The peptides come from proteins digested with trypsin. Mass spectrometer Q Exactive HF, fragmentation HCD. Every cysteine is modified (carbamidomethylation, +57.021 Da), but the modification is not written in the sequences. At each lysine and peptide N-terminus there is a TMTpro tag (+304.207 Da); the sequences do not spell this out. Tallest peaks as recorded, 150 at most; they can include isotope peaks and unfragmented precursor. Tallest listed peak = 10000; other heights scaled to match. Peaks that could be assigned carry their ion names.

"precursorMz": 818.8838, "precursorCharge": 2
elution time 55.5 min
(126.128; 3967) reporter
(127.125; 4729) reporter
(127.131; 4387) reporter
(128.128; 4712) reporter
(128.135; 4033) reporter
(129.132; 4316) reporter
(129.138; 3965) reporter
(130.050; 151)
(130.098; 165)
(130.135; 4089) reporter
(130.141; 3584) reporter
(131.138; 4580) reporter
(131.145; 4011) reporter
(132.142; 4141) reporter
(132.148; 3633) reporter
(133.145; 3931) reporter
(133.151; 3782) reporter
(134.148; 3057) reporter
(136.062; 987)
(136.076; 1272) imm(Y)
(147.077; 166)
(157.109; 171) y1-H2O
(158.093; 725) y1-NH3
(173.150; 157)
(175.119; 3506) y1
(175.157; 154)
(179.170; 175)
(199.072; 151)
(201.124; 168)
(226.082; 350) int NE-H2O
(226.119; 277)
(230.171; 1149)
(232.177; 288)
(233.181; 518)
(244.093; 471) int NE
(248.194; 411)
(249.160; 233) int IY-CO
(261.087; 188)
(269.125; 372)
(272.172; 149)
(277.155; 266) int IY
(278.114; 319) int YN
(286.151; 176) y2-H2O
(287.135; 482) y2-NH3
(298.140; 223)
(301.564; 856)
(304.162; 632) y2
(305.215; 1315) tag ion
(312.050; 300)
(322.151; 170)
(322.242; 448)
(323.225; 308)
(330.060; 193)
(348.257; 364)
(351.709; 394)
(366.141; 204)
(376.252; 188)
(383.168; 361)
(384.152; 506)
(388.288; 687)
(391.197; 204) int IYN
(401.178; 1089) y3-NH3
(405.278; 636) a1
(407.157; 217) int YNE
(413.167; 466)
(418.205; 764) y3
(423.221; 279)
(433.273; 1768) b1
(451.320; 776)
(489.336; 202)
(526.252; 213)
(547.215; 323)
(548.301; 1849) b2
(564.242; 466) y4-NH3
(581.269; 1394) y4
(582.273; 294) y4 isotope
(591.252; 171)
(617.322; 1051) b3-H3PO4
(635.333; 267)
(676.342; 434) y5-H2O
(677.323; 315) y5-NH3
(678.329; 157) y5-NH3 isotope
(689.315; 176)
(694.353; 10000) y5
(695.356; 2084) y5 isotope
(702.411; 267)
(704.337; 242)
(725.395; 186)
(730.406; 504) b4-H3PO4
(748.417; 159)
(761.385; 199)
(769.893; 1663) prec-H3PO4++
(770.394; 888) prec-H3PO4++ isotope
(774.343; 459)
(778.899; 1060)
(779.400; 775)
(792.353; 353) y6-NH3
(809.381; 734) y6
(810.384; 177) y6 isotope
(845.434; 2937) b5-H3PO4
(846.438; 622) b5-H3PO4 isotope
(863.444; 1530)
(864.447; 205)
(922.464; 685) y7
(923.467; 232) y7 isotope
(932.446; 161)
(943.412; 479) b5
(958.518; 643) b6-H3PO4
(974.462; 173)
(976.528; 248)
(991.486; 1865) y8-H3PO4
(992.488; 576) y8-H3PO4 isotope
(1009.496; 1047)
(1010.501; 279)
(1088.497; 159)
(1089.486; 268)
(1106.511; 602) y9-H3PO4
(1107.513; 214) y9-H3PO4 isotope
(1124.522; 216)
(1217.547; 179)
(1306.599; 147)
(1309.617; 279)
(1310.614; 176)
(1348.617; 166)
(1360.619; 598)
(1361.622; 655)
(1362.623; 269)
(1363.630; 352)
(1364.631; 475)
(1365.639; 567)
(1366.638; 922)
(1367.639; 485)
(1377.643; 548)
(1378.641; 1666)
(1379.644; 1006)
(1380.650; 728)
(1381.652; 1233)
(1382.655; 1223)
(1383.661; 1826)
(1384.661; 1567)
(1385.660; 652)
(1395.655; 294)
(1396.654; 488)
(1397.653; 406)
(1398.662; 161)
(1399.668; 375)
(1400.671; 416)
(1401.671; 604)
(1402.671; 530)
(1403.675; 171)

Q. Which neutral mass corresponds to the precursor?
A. 1635.753 Da, where the mass equals 2 times (m/z − 1.00728).

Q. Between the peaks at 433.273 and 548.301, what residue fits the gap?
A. The spacing comes out at 115.028. That corresponds to aspartate (D), residue mass 115.027.

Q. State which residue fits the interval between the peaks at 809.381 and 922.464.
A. With a residue mass of 113.084, leucine or isoleucine (L/I) matches the gap of 113.083.

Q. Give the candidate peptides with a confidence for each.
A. QDS(+79.97)LDIYNER 0.99